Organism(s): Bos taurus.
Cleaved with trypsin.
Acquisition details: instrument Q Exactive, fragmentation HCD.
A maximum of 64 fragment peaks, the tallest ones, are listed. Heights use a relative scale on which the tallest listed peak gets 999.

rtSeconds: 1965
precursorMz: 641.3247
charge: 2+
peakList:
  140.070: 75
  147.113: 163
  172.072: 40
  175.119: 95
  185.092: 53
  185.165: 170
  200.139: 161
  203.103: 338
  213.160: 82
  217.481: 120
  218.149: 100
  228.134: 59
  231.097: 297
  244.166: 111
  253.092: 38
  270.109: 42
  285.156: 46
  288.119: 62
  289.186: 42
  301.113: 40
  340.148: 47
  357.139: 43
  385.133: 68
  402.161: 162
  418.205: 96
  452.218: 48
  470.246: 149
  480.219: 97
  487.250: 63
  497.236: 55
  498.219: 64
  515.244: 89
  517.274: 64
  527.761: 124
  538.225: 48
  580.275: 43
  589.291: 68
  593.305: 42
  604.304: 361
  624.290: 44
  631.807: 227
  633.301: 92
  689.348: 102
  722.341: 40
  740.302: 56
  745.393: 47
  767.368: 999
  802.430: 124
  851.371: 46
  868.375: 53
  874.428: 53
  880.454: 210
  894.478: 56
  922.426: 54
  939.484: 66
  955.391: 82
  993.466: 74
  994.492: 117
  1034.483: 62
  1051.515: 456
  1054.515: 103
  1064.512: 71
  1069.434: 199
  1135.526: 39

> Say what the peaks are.
147.11 (y1), 200.14 (a2), 218.15 (y2), 228.13 (b2), 285.16 (int(AAAA)), 289.19 (y3), 470.25 (y9++), 480.22 (b4), 497.24 (b9++), 527.76 (y10++), 593.31 (b5), 689.35 (y7), 722.34 (b6), 802.43 (y8), 922.43 (b8), 939.48 (y9), 993.47 (b9), 1054.52 (y10), 1064.51 (b10), 1135.53 (b11)

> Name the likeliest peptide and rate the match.
NLDHIEEAAAAK
Posterior probability: 0.99
Apparently also in the isolation window: TEGNIYSVNER, charge 2, m/z 641.31; its peaks: 175.12 (y1), 231.10 (b2), 288.12 (b3), 402.16 (b4), 418.21 (y3), 515.24 (b5), 517.27 (y4), 604.30 (y5), 767.37 (y6), 880.45 (y7), 994.49 (y8), 1051.52 (y9)